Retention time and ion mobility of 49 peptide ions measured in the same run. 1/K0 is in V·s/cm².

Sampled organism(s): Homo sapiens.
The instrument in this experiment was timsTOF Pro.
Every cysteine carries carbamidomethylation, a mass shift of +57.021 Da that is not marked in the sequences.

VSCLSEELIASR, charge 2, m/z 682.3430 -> 1/K0 0.970, RT 52.6 min
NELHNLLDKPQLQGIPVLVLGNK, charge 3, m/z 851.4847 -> 1/K0 0.992, RT 82.8 min
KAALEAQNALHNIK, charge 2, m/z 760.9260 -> 1/K0 1.087, RT 31.0 min
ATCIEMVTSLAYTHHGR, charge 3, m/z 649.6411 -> 1/K0 0.902, RT 52.4 min
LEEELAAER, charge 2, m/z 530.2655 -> 1/K0 0.855, RT 32.1 min
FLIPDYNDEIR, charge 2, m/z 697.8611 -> 1/K0 0.963, RT 69.7 min
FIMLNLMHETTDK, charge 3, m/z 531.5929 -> 1/K0 0.825, RT 67.6 min
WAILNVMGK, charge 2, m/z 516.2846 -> 1/K0 0.847, RT 72.6 min
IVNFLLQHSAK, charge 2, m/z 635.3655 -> 1/K0 0.978, RT 48.3 min
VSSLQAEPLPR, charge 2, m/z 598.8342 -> 1/K0 0.873, RT 41.1 min
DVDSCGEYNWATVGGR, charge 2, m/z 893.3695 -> 1/K0 1.051, RT 55.7 min
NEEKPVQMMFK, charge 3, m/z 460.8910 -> 1/K0 0.815, RT 40.1 min
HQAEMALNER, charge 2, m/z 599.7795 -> 1/K0 0.890, RT 20.3 min
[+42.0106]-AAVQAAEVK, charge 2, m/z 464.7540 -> 1/K0 0.829, RT 38.2 min
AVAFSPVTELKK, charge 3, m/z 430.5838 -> 1/K0 0.769, RT 45.6 min
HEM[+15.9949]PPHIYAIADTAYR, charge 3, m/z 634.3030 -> 1/K0 0.842, RT 44.1 min
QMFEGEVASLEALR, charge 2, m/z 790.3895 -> 1/K0 1.019, RT 75.4 min
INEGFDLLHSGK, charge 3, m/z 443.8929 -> 1/K0 0.772, RT 49.7 min
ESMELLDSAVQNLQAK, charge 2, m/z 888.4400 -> 1/K0 1.098, RT 75.2 min
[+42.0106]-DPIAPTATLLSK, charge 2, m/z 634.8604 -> 1/K0 0.969, RT 68.0 min
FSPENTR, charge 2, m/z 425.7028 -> 1/K0 0.773, RT 17.8 min
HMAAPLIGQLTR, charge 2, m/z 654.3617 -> 1/K0 0.953, RT 53.0 min
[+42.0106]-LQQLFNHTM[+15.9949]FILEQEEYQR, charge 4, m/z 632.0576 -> 1/K0 0.846, RT 59.9 min
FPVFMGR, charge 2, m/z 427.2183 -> 1/K0 0.792, RT 55.4 min
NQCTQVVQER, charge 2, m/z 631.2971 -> 1/K0 0.915, RT 20.6 min
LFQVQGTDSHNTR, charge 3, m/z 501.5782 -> 1/K0 0.807, RT 28.7 min
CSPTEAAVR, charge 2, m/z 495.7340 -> 1/K0 0.838, RT 19.4 min
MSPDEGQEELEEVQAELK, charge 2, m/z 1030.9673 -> 1/K0 1.165, RT 73.0 min
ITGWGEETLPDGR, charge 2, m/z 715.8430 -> 1/K0 0.955, RT 53.2 min
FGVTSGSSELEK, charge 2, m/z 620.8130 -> 1/K0 0.908, RT 38.1 min
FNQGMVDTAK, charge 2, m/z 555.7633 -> 1/K0 0.880, RT 29.6 min
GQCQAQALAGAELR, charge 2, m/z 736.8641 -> 1/K0 0.986, RT 41.4 min
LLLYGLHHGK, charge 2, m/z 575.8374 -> 1/K0 0.927, RT 32.3 min
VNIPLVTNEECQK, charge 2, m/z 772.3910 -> 1/K0 1.010, RT 54.5 min
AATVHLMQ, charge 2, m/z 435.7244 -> 1/K0 0.785, RT 32.5 min
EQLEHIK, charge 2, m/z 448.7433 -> 1/K0 0.795, RT 14.9 min
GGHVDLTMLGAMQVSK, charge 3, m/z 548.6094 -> 1/K0 0.870, RT 61.6 min
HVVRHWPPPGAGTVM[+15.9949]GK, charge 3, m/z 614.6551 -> 1/K0 0.916, RT 38.7 min
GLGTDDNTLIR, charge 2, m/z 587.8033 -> 1/K0 0.909, RT 43.6 min
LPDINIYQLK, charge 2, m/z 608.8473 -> 1/K0 0.927, RT 70.7 min
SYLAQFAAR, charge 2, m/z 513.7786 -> 1/K0 0.848, RT 47.1 min
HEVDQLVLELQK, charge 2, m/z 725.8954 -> 1/K0 0.997, RT 56.4 min
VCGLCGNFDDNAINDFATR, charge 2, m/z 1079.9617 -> 1/K0 1.162, RT 70.7 min
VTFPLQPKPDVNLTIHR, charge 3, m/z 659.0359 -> 1/K0 0.927, RT 61.4 min
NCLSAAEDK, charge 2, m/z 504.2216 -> 1/K0 0.827, RT 18.5 min
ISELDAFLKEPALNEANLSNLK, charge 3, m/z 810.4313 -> 1/K0 0.930, RT 85.5 min
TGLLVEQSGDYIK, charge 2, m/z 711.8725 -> 1/K0 1.003, RT 56.1 min
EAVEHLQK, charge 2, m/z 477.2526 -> 1/K0 0.813, RT 9.9 min
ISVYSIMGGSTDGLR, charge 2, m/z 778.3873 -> 1/K0 1.067, RT 72.3 min